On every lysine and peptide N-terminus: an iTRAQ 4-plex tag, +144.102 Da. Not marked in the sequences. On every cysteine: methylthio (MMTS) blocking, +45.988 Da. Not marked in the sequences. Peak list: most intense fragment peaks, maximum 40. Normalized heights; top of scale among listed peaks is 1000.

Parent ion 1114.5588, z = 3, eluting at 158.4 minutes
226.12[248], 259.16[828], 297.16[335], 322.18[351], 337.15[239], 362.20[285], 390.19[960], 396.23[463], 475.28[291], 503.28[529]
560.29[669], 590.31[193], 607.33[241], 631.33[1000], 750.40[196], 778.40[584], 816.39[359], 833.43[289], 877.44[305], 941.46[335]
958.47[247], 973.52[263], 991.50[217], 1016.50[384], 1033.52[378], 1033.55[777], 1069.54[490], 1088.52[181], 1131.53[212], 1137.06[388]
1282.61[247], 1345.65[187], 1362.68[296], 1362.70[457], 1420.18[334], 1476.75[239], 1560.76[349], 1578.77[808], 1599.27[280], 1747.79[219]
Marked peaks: 226.12 (y3++); 259.16 (b1); 297.16 (int. PQA); 322.18 (y2); 362.20 (a2); 390.19 (b2); 396.23 (int. PQAV); 475.28 (a3); 503.28 (b3); 560.29 (b4); 590.31 (y4-NH3); 607.33 (y4); 631.33 (b5); 778.40 (b6); 816.39 (y6-NH3); 833.43 (y6); 941.46 (b7); 1016.50 (y8-NH3); 1033.55 (y8); 1069.54 (b8); 1131.53 (y9-NH3); 1137.06 (y20++); 1282.61 (y22++); 1345.65 (y11-NH3); 1362.70 (y11); 1420.18 (y25++); 1476.75 (y26++); 1560.76 (y13-H2O); 1578.77 (y13); 1747.79 (y15-NH3)
Potential peptides:
  NMIGAFYQPQAVIADTDTLDSLPEREFR | 99%
PTMs: only the fixed ones
Formula: C145[13C]3H229N38[15N]O47S
Theoretical neutral mass: 3340.6520 Da
Mass error: +0.8 ppm
Intensity explained: 83%
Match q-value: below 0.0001
From protein: 3-dehydroquinate synthase (aroB, B5EP40)
Measured neutral mass: 3340.655 Da
Stretches of unproven order: P9-D15, T16-D17, T18-D20, S21-L22, P23-E24, F27-R28

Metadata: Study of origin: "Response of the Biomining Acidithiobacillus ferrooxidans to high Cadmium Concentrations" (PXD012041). Sample source (organism): Acidithiobacillus ferrooxidans ATCC 53993. Sample conditions: strain: ATCC 53993; material: cells; itraq mix: control (114), adapted to 100 mM CdSO4 (115), 60 min shock in 75 mM CdSO4 (116). Enzyme used for proteolysis: trypsin. Spectra from TripleTOF 5600.